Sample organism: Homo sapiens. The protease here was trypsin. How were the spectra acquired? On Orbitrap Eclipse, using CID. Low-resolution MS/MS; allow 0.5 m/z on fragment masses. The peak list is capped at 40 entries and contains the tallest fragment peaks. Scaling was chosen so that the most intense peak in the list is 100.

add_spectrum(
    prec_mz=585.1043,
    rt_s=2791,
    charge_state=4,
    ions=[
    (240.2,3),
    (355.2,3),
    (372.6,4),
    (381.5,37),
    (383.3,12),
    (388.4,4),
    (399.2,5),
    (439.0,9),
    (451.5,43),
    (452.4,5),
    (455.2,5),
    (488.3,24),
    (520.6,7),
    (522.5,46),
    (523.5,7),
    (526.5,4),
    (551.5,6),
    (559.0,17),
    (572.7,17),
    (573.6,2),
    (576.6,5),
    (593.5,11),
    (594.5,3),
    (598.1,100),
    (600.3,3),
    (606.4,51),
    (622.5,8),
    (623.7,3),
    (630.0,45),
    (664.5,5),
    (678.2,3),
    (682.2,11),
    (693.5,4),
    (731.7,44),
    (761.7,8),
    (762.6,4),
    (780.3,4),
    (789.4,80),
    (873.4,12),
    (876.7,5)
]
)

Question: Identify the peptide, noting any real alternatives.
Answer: [TMTpro]-SSPSVK[TMTpro]PAVDPAAAK[TMTpro]
Confidence in the match: 99%
Competing matches: nothing close

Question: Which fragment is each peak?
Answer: 451.5 -> y(1), 522.5 -> y(2), 593.5 -> y(3), 664.5 -> y(4), 761.7 -> y(5), 381.5 -> y(5)++, 876.7 -> y(6), 439.0 -> y(6)++, 488.3 -> y(7)++, 572.7 -> y(9)++, 762.6 -> b(5), 598.1 -> b(6)++, 682.2 -> b(8)++, 731.7 -> b(9)++, 789.4 -> b(10)++, 873.4 -> b(12)++, 452.4 -> y(1) isotope, 523.5 -> y(2) isotope, 594.5 -> y(3) isotope

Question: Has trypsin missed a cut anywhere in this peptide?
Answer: Zero.